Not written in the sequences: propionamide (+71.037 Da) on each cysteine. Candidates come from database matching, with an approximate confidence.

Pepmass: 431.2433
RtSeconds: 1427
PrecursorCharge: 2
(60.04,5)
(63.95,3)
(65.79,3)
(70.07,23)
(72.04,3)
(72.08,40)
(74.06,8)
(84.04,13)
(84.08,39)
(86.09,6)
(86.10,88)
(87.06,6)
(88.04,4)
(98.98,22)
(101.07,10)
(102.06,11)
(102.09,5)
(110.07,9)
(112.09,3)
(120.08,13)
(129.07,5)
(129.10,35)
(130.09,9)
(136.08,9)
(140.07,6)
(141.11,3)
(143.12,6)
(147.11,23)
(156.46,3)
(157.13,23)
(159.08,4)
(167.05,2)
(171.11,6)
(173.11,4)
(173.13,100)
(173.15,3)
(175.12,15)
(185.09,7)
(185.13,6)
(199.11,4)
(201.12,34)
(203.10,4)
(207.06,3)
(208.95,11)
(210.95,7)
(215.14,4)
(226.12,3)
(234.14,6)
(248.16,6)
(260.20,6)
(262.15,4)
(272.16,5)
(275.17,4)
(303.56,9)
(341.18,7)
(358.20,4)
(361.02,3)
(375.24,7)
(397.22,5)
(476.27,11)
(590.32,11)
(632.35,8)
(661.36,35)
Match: SIASQLSR 95%
Formula: C35H64N12O13 | Monoisotopic mass: 860.4716 Da | Share of listed intensity explained: 43% | Cleavages seen: 5 of 7 | Neutral mass: 860.472 Da
Annotated peaks: y1 +R = 175.12, y2 +S = 262.15, y3 +L = 375.24, y5 +SQ = 590.32, y6 +A = 661.36, b2 +SI = 201.12, b3 +A = 272.16, b4-H2O = 341.18, a1 = 60.04, a2 = 173.13, Imm-Q-NH3 = 84.04, Imm-L/I = 86.10, Imm-Q = 101.07, Imm-R-NH3 = 112.09

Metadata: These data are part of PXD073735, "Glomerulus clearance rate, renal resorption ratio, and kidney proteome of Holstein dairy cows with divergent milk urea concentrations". The material is from Bos taurus. Experimental condition: strain: German Holstein; material: kidney cortex and medulla; medium: total mixed ration, 15% crude protein. Digestion enzyme: trypsin. MS used: Q Exactive HF.